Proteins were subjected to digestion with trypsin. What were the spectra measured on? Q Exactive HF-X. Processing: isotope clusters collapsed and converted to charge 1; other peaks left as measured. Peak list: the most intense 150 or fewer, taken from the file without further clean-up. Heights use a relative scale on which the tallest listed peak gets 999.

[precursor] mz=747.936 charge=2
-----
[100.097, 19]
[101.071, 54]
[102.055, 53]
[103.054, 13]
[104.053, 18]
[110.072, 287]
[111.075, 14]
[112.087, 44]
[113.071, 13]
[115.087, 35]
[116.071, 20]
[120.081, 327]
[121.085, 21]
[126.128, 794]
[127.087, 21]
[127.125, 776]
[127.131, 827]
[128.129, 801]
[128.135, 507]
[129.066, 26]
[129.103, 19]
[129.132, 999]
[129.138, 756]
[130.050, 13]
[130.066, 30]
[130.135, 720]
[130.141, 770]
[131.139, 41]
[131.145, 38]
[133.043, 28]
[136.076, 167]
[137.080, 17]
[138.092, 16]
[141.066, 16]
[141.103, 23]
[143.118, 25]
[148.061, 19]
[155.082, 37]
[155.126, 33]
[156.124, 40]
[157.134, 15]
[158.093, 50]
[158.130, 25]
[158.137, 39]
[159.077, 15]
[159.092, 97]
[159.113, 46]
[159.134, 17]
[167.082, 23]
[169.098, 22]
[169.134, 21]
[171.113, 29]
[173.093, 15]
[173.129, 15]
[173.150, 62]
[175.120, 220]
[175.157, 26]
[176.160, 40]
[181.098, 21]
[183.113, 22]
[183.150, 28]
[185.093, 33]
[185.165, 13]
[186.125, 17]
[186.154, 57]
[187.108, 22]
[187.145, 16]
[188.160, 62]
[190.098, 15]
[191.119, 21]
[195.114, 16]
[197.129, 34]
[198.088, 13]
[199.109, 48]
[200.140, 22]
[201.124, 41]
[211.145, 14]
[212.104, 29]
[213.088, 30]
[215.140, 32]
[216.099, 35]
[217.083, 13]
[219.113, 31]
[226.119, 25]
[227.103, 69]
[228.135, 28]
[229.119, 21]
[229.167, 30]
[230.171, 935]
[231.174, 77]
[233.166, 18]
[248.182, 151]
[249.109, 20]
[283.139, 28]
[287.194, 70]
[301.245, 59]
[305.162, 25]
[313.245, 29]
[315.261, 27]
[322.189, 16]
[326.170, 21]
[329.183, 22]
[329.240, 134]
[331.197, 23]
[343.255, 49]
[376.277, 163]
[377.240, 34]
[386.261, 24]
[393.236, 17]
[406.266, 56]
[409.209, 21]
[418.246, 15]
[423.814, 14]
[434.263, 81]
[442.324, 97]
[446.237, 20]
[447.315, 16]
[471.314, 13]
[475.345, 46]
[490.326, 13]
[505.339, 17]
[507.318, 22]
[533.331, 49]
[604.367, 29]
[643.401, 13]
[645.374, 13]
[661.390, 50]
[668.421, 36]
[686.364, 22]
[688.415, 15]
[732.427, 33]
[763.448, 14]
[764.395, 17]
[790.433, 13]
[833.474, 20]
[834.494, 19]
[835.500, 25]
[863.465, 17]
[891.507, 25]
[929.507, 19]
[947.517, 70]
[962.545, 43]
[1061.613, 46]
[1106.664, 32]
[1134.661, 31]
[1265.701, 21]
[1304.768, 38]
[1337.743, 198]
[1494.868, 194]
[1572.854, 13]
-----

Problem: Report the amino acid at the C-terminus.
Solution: Arginine (R).

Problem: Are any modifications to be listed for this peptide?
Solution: Yes (a TMT 6/10/11-plex tag on the N-terminus).

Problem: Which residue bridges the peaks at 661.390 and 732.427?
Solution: A residue mass of 71.037, that of alanine (A), matches the observed gap of 71.037.

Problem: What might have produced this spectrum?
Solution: [TMT6plex]-GFVAGATNILFR
Reliability: 0.99

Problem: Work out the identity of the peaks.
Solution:
mz,ion
175.120,y1 +R
322.189,y2 +F
763.448,y6
834.494,y7 +A
891.507,y8 +G
962.545,y9 +A
1061.613,y10 +V
287.194,b1 +[TMT6plex]-G
434.263,b2 +F
533.331,b3 +V
604.367,b4 +A
661.390,b5 +G
732.427,b6 +A
833.474,b7 +T
947.517,b8 +N
158.093,y1-NH3
305.162,y2-NH3
418.246,y3-NH3
645.374,y5-NH3
929.507,b8-H2O
406.266,a2
505.339,a3
1494.868,parent
228.135,int(VAG)
329.183,int(TNI)
112.087,imm. R-NH3
120.081,imm. F
230.171,intact tag
126.128,reporter ion
127.125,reporter ion
127.131,reporter ion
128.129,reporter ion
128.135,reporter ion
129.132,reporter ion
129.138,reporter ion
130.135,reporter ion
130.141,reporter ion
131.139,reporter ion
131.145,reporter ion
121.085,imm. F 13C
231.174,intact tag 13C

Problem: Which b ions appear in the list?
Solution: b1, b2, b3, b4, b5, b6, b7 and b8.

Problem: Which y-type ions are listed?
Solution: y1, y2, y6, y7, y8, y9 and y10.